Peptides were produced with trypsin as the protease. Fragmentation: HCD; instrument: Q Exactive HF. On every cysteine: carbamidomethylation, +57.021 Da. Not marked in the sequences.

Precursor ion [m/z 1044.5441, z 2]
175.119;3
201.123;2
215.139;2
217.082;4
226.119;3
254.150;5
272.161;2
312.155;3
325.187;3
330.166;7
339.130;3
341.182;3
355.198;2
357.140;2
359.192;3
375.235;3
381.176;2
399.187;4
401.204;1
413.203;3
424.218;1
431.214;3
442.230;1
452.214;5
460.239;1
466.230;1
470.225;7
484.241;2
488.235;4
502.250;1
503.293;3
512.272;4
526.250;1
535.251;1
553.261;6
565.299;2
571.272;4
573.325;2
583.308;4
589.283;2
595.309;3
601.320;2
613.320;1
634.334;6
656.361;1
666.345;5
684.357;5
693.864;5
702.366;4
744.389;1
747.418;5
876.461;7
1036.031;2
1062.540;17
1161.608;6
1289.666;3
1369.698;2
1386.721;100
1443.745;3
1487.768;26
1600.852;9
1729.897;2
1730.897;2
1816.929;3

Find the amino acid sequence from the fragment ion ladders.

The precursor m/z of 1044.5441 at charge 2+ translates to a neutral mass of 2087.074 Da.

Series: y; read from: C-terminus; start: water plus a proton (19.018):
y1 175.119: +156.101 = R
y3 375.235: +200.116 = a gap (could be L/I + S, or T + V, in either order)
y4 503.293: +128.058 = Q
y5 634.334: +131.041 = M
y6 747.418: +113.084 = L/I
y7 876.461: +129.043 = E
y8 1062.540: +186.079 = W
y9 1161.608: +99.068 = V
y10 1289.666: +128.058 = Q
y11 1386.721: +97.055 = P
y12 1487.768: +101.047 = T
y13 1600.852: +113.084 = L/I
y14 1729.897: +129.045 = E
y15 1816.929: +87.032 = S
Final y -> MH+: 271.15 = residues not identified by this step

b series, N-terminal residue first, counted from a proton (1.007):
b ion 272.161: +271.154 = residues not identified by this step
b ion 359.192: +87.031 = S
b ion 488.235: +129.043 = E
b ion 601.320: +113.085 = L/I
b ion 702.366: +101.046 = T

Combined: (271.154 Da)SELTPQVWELMQ(200.116 Da)R. These steps give only the mass of each gap. Each L may be isoleucine.

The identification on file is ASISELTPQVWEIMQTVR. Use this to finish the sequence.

ASI weighs 271.153, for the gap of 271.154.
TV weighs 200.116, for the gap of 200.116.
Peptide mass: 2087.072 Da (calculated).

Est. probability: 0.99
Labelled peaks: 175.12 y1, 201.12 internal-SI, 215.14 internal-LT, 217.08 internal-SE, 226.12 internal-PQ, 254.15 b3-H2O, 272.16 b3, 312.16 internal-ISE-H2O, 325.19 internal-PQV, 330.17 internal-ISE, 341.18 b4-H2O, 359.19 b4, 375.24 y3, 431.21 internal-SELT, 460.24 a5, 470.23 b5-H2O, 488.24 b5, 503.29 y4, 573.33 a6, 583.31 b6-H2O, 601.32 b6, 634.33 y5, 684.36 b7-H2O, 693.86 y11++, 702.37 b7, 744.39 y12++, 747.42 y6, 876.46 y7, 1036.03 prec-NH3++, 1062.54 y8, 1161.61 y9, 1289.67 y10, 1369.70 y11-NH3, 1386.72 y11, 1487.77 y12, 1600.85 y13, 1729.90 y14, 1730.90 y14 isotope, 1816.93 y15